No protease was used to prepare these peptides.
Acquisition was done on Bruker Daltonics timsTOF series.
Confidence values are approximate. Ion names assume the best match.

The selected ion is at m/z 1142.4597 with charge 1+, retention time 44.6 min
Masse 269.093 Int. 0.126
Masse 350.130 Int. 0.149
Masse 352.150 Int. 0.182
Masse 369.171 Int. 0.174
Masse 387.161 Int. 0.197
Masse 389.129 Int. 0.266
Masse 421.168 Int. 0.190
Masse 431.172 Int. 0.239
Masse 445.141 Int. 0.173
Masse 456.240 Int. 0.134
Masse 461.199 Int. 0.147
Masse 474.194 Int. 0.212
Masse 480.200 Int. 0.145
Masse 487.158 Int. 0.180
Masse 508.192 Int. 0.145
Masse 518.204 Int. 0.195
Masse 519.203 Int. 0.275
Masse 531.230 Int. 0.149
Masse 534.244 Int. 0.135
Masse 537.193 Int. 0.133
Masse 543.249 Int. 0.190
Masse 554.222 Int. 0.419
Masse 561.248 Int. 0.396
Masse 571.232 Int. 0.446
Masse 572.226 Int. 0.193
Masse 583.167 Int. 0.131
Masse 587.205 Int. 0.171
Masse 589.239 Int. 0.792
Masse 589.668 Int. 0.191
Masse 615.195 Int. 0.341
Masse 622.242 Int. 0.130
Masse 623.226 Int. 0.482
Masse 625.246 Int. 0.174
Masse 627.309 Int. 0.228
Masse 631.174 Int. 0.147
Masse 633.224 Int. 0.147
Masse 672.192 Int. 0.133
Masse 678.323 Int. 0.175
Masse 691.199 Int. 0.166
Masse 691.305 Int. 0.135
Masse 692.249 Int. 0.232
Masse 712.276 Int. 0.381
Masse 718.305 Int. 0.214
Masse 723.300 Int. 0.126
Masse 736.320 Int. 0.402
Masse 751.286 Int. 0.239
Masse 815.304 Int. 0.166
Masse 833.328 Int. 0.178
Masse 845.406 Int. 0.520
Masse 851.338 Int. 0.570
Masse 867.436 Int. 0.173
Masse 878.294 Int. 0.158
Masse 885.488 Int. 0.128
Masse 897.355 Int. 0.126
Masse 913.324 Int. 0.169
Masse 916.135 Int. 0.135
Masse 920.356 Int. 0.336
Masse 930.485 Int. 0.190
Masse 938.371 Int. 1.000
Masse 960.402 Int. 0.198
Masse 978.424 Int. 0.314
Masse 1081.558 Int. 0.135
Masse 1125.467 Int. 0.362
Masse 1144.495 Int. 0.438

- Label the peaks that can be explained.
  y4+ at 554.222, y5+ +A at 625.246, y6+ +S at 712.276, b4+ at 431.172, b5+ +S at 518.204, b6+ +A at 589.239, b7+ +F at 736.320, b8+ +D at 851.338, b9+ +S at 938.371, b6-H2O+ at 571.232, b7-H2O+ at 718.305, b8-H2O+ at 833.328, b9-H2O+ at 920.356, a6+ at 561.248, FDS internal at 350.130, DSAF internal at 421.168, b6-H2O+ isotope at 572.226

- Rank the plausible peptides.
  DISDSAFDSW (0.99)